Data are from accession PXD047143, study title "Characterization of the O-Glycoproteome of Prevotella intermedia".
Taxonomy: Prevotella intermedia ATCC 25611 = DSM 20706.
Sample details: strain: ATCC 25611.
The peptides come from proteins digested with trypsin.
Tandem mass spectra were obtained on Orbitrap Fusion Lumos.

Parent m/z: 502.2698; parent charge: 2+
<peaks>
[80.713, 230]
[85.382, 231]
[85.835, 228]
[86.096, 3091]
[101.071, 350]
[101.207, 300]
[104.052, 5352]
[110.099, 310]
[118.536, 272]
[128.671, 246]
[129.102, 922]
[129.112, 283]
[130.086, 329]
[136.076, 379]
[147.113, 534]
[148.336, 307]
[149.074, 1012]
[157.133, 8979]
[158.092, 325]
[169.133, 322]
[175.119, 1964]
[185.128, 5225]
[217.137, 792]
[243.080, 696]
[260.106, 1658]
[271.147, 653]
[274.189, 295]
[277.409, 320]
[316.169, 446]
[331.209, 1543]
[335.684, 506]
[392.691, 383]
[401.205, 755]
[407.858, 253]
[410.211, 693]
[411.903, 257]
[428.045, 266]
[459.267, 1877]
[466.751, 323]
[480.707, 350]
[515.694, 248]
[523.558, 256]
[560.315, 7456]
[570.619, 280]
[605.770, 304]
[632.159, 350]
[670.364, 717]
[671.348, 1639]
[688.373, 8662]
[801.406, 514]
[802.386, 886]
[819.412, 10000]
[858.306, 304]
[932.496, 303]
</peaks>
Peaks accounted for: 86.096 Imm-L/I; 101.071 Imm-Q; 104.052 Imm-M; 129.112 Imm-R; 157.133 a2; 158.092 y1-NH3; 175.119 y1; 185.128 b2; 260.106 internal MQ; 274.189 y2; 316.169 b3; 331.209 y3; 335.684 y6-H2O++; 401.205 y7-H2O++; 410.211 y7++; 459.267 y4; 466.751 y8++; 560.315 y5; 670.364 y6-H2O; 671.348 y6-NH3; 688.373 y6; 801.406 y7-H2O; 802.386 y7-NH3; 819.412 y7; 932.496 y8
Possible identities:
- ALMQTQGVR - very strong
Molecular formula: C41H74N14O13S
Precursor mass error: -3.0 ppm
Share of listed intensity explained: 85%
Cleavages seen: 8 of 8
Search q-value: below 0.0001
Observed mass: 1002.525 Da
Residues the ladder does not order: none